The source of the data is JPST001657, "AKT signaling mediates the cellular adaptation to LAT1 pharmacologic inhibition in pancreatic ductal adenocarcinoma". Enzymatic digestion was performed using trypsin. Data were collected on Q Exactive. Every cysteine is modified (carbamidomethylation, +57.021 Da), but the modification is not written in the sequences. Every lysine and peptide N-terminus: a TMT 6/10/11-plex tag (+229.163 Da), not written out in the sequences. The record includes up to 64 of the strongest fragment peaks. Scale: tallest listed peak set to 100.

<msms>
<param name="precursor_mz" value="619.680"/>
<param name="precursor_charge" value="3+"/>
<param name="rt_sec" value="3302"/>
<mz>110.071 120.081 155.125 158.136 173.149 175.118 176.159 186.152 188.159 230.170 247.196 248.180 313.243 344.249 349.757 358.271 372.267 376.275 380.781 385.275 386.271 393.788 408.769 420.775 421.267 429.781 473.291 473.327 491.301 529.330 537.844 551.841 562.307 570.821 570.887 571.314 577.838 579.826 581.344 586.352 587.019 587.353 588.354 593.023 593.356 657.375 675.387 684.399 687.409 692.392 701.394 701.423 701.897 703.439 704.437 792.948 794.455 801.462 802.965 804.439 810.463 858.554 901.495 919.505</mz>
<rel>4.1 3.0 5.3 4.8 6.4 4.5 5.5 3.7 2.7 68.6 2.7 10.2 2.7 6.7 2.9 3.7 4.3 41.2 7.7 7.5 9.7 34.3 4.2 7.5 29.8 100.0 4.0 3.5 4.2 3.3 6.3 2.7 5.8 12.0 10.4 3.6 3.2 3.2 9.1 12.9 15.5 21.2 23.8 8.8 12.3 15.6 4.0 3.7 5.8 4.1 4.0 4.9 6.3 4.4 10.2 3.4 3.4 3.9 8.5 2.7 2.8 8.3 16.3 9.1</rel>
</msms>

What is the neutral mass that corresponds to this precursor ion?
With 1.00728 as the proton mass, (m/z − 1.00728) × 3 = 1856.018 Da.

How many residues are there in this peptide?
Length: 9 residues.

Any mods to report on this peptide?
Yes. Modification(s): phosphorylation on S6.

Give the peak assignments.
376.275	y1
491.301	y2
588.354	y3
386.271	b1
372.267	b2 2+
858.554	b3
429.781	b3 2+
551.841	b5 2+
473.291	y2-H2O
657.375	y4-H3PO4
804.439	y5-H3PO4
901.495	y6-H3PO4
420.775	b3-H2O 2+
421.267	b3-NH3 2+
586.352	b6-H3PO4 2+
692.392	b8-H3PO4 2+
587.019	p-H3PO4 3+
120.081	imm F
230.170	tag ion
587.353	p-H3PO4 3+ isotope

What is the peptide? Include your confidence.
1) RKDPFS(+79.97)PDK	0.99